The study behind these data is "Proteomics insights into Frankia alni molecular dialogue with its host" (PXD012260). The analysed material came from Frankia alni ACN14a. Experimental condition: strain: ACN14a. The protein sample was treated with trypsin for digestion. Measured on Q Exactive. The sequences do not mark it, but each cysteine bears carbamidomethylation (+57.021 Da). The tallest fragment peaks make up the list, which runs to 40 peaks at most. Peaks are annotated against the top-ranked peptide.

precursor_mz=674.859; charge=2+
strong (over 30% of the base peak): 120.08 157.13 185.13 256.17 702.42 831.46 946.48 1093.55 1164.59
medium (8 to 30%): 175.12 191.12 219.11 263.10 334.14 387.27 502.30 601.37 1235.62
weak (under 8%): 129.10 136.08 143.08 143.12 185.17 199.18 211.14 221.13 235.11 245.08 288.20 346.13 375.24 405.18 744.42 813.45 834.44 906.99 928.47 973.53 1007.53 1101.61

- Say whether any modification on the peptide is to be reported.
  No reportable modification.

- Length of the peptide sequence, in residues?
  12 amino acid residues.

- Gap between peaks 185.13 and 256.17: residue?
  A residue mass of 71.04, that of alanine (A), matches the observed gap of 71.04.

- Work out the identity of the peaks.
  y1 at 175.12, y2 at 288.20, y3 at 387.27, y4 at 502.30, y5 at 601.37, y6 at 702.42, y7 at 831.46, y8 at 946.48, y9 at 1093.55, y10 at 1164.59, y11 at 1235.62, b2 at 185.13, b3 at 256.17, y7-H2O at 813.45, y8-H2O at 928.47, a2 at 157.13, internal AA at 143.08, internal AF-CO at 191.12, internal AF at 219.11, internal FD-CO at 235.11, internal DE at 245.08, internal FD at 263.10, internal AFD at 334.14, internal DET at 346.13, internal AAFD at 405.18, Imm-F at 120.08

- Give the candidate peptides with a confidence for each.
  {"LAAFDETVDVLR": "very high"}

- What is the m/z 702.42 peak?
  Ion: y6. m/z: 702.42. Corresponds to the last 6 residues (TVDVLR), charge 1+.

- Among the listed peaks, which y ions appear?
  y1, y2, y3, y4, y5, y6, y7, y8, y9, y10 and y11.

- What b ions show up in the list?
  b2 and b3.